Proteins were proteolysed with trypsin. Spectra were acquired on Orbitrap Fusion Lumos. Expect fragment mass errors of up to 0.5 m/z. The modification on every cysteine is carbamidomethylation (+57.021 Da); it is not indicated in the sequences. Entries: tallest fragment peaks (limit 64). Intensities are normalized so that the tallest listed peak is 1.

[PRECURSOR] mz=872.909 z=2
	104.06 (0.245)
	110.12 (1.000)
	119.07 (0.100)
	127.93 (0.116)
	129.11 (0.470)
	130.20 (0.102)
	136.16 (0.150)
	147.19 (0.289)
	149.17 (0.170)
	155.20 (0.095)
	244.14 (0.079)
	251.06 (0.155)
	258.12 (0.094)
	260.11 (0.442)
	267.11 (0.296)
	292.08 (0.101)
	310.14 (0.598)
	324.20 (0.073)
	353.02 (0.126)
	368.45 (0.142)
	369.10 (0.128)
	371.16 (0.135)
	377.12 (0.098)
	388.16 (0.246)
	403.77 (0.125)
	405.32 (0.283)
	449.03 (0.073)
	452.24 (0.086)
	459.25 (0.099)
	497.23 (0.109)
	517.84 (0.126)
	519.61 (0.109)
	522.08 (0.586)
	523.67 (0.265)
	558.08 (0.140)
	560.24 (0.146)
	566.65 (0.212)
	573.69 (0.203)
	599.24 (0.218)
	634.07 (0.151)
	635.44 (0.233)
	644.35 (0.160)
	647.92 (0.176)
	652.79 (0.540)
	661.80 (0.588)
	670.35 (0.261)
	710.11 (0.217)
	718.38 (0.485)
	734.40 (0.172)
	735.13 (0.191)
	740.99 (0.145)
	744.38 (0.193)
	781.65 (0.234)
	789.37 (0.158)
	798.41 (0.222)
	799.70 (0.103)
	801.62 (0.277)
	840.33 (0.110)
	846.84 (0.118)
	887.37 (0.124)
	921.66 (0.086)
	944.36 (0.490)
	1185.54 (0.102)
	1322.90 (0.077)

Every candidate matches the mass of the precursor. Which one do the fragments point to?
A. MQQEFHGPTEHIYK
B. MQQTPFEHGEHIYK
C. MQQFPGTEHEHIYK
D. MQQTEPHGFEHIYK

MQQEFHGPTEHIYK, option A.

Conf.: 99%
Interpreted peaks: 147.19 y1 | 310.14 y2 | 560.24 y4 | 887.37 y7 | 944.36 y8 | 260.11 b2 | 388.16 b3 | 1185.54 b10 | 661.80 b11++ | 718.38 b12++ | 129.11 y1-H2O | 292.08 y2-H2O | 405.32 y3-H2O | 371.16 b3-NH3 | 840.33 b7-H2O | 110.12 imm(H) | 136.16 imm(Y)